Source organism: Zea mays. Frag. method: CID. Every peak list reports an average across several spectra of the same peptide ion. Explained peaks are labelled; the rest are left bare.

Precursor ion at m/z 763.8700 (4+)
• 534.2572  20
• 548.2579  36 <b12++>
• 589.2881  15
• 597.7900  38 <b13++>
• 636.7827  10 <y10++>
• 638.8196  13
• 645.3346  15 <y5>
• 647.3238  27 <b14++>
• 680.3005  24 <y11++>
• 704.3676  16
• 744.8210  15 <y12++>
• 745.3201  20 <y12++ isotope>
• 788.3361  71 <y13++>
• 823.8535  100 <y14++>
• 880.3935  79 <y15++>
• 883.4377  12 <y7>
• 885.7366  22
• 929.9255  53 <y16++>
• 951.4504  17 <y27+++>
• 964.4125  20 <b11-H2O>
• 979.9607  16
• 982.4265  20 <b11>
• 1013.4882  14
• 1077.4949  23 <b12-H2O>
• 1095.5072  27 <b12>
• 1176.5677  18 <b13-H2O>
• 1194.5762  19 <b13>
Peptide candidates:
#1 EAGASAHGPFGLVVLASESMEEHTSVHFR: 90%
Molecular formula: C133H202N38O43S
Cleavages seen: 12 of 28